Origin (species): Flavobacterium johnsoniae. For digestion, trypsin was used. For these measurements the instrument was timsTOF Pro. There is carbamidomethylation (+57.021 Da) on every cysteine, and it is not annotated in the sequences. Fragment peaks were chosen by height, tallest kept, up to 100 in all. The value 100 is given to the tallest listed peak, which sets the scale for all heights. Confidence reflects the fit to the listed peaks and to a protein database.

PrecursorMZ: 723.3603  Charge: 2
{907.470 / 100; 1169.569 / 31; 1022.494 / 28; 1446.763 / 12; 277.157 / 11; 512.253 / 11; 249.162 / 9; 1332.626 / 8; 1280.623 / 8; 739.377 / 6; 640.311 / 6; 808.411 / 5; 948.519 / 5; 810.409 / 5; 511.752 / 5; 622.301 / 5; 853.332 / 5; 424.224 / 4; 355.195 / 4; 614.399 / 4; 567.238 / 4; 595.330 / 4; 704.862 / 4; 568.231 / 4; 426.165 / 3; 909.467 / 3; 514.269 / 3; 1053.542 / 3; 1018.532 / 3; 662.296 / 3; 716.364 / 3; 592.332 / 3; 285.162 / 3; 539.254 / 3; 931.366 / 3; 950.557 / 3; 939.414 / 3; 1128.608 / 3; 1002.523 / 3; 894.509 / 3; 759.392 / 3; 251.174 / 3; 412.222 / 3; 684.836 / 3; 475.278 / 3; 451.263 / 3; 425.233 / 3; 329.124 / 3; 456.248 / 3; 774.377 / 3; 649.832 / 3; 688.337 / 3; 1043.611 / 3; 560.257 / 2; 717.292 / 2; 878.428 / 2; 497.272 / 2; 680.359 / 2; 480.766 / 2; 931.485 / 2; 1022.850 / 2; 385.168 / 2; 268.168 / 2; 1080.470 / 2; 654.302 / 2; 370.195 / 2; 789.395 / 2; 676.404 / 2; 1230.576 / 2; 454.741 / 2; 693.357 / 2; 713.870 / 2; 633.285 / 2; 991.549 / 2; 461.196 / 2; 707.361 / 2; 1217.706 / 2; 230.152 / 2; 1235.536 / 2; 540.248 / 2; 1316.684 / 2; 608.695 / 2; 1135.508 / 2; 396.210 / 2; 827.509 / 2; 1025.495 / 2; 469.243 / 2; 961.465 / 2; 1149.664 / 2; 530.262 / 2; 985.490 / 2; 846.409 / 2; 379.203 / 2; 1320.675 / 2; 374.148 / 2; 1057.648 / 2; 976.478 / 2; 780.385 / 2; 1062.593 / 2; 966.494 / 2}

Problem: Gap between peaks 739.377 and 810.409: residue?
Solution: A gap of 71.032 fits alanine (A), residue mass 71.037.

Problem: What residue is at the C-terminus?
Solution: Lysine (K).

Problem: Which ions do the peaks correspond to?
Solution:
y4 512.25
y5 +Q 640.31
y6 +V 739.38
y6(2+) 370.20
y7 +A 810.41
y8 +P 907.47
y9 +D 1022.49
y9(2+) 511.75
y10 +F 1169.57
y11 +Y 1332.63
b2 +LY 277.16
b3 +F 424.22
b4 +D 539.25
y5-H2O 622.30
b10-NH3 1135.51
a2 249.16
YFD internal 426.17

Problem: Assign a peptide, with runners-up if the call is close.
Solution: LYFDPAVQMSFK
Confidence: firm, 99%